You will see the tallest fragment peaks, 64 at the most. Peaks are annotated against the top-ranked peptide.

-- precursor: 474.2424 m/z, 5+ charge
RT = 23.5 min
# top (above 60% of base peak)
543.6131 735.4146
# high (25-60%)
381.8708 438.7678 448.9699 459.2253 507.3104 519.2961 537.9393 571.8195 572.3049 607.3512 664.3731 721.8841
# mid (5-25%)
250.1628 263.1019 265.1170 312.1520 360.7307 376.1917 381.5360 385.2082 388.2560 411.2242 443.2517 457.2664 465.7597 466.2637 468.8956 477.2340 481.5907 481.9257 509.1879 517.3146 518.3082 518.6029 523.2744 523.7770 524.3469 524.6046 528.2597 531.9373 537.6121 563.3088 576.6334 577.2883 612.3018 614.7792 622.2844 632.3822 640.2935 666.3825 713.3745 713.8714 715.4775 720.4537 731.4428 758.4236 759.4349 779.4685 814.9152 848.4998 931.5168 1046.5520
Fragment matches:
543.6131: y14+++
721.8841: y12++
664.3731: y11++
507.3104: y8++
571.8195: y9++
459.2253: b4-H2O+
607.3512: y10++
481.9257: y12+++ iso1
814.9152: y14++
622.2844: b5-H2O+
477.2340: b4+
481.5907: y12+++
263.1019: b2+
720.4537: y6+
576.6334: y15+++
640.2935: b5+
612.3018: a5+
524.6046: y13+++
376.1917: b3+
713.8714: y12-NH3++ iso1
563.3088: y9-NH3++
360.7307: y6++
713.3745: y12-NH3++
443.2517: y11+++
265.1170: internal TY
Best match: FDLTYVGEDNAEHRPVVLHR (very strong, 99%)
PTMs: none
Elemental formula: C105H159N31O32
Explained intensity: 46%
From protein: Threonine--tRNA ligase (thrS, Q1D6E3)
Residues: 500-519
Organism: Myxococcus xanthus
Measured neutral mass: 2366.176 Da
Order not fixed by the main ion series: F1-D2, H13-R14, P15-R20

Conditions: Sampled organism(s): Myxococcus xanthus. The digesting enzyme was trypsin. Mass spectrometer Orbitrap Exploris 480, fragmentation HCD.